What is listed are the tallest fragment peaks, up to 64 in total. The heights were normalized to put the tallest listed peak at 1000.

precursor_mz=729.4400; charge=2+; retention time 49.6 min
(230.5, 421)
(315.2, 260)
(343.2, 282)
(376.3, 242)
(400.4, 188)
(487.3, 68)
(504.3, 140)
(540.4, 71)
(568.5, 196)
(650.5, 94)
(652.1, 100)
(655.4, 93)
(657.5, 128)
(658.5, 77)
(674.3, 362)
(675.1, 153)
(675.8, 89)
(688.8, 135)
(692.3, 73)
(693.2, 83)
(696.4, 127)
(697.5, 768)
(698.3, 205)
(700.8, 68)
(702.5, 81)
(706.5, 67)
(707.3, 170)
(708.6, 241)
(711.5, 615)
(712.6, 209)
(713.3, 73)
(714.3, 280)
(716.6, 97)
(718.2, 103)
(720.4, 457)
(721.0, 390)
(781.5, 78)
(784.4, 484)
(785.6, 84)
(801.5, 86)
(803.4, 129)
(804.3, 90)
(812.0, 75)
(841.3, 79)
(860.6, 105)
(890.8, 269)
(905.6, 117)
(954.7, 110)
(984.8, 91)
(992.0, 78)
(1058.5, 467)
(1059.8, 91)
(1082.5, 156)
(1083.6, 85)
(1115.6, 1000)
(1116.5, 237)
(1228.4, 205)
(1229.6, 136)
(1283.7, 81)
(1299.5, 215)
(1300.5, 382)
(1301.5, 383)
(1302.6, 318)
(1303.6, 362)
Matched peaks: y9+ at 1115.6 | b6+ at 784.4 | y8+ at 1058.5 | parent-H2O++ at 720.4 | y4+ at 674.3 | b1+ at 343.2 | a1+ at 315.2 | y1+ at 376.3 | y9+ iso1 at 1116.5 | b4+ at 568.5 | b2+ at 400.4 | b9+ at 1082.5 | y2+ at 504.3 | y5+ at 803.4 | y4-NH3+ at 657.5 | b8+ at 954.7 | b5+ at 655.4 | b9+ iso1 at 1083.6 | b6+ iso1 at 785.6 | b7+ at 841.3 | a4+ at 540.4 | y2-NH3+ at 487.3
Sequence: [TMT6plex]-IGPASQ[Deamidated]GLQK[TMT6plex] [almost certain, 99%]
Modified residues: a TMT 6/10/11-plex tag on the N-terminus, deamidation on Q6 and a TMT 6/10/11-plex tag on K10
Molecular formula: C59[13C]8H114N14[15N]2O19
Theoretical neutral mass: 1456.8655 Da
Precursor mass error: -0.1 ppm
Share of listed intensity explained: 40%
Cleavages seen: 8 of 9
Protein: Carbonic anhydrase 2 (Ca2, P00920)
Location: 149-158
Neutral mass: 1456.865 Da
Order taken from the database: P3-A4

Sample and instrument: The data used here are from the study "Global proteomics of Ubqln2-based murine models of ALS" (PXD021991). Organisms in this study: Homo sapiens and Mus musculus. Recorded for this sample: material: hippocampus; tmt channels: Ubqln2 knockout and wild type littermates mixed; method: TMT10-plex SPS-MS3, Orbitrap Fusion; fraction: 2. The enzyme used for digestion was trypsin. The spectra were recorded with CID fragmentation. Expect fragment mass errors of up to 0.5 m/z.